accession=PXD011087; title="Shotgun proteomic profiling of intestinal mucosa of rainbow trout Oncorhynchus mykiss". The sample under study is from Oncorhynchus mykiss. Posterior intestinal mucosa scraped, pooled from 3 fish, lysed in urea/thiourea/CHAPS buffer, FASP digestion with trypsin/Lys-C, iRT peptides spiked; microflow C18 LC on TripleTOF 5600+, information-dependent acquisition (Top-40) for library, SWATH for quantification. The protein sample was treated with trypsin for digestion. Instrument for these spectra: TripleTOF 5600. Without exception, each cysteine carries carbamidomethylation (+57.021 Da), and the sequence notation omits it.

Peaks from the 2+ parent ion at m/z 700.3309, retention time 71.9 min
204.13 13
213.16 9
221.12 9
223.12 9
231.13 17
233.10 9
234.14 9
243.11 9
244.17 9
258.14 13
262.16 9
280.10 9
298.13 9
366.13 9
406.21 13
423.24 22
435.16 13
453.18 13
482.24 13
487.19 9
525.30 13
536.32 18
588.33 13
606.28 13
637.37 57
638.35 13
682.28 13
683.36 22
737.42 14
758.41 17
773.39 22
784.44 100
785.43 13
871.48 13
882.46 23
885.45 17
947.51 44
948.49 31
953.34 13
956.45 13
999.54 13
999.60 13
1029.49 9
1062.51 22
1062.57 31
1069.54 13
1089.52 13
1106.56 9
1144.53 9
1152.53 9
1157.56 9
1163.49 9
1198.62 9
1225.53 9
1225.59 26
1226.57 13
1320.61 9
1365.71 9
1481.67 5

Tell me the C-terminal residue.
That is arginine (R).

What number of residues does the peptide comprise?
Length: 11 residues.

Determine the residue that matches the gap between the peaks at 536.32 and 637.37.
Gap: 101.05 | Match: threonine (T) | Residue mass: 101.05

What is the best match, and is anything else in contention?
SSYDYFTLTFR, 0.99

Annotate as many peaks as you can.
366.13	SYD internal
406.21	y3-NH3
423.24	y3
435.16	b4-H2O
536.32	y4
637.37	y5
784.44	y6
947.51	y7
1062.51	y8
1225.53	b10
1225.59	y9

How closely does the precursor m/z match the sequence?
A theoretical m/z of 700.3301 puts the error at +1.2 ppm.

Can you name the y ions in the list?
y3, y4, y5, y6, y7, y8 and y9.

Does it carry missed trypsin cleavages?
Missed cleavages: none.